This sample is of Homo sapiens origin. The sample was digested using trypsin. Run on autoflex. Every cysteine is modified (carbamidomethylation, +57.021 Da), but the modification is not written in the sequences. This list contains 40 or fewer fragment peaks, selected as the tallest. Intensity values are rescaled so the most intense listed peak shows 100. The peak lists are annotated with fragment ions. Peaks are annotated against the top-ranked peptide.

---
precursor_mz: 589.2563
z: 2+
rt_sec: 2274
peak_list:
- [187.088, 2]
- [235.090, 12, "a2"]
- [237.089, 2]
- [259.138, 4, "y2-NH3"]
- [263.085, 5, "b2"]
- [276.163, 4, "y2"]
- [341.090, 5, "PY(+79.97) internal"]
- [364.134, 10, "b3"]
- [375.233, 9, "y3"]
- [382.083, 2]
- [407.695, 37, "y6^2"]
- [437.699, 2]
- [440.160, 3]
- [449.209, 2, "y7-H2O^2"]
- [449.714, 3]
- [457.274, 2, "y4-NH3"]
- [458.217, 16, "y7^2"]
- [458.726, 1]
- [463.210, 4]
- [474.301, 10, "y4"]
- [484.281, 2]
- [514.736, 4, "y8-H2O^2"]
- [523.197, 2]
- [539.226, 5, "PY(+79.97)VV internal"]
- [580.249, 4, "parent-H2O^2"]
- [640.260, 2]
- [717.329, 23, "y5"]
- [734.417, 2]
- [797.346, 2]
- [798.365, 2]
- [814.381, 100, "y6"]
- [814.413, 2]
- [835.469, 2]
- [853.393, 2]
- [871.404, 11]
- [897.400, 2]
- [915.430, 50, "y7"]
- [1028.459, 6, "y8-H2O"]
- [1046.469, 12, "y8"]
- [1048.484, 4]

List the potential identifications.
MMTPY(+79.97)VVTR
Assignment confidence: high, 99%

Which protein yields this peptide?
Mitogen-activated protein kinase 8 (MAPK8, P45983), residues 181 to 189 (other genes whose proteins hold it: 2).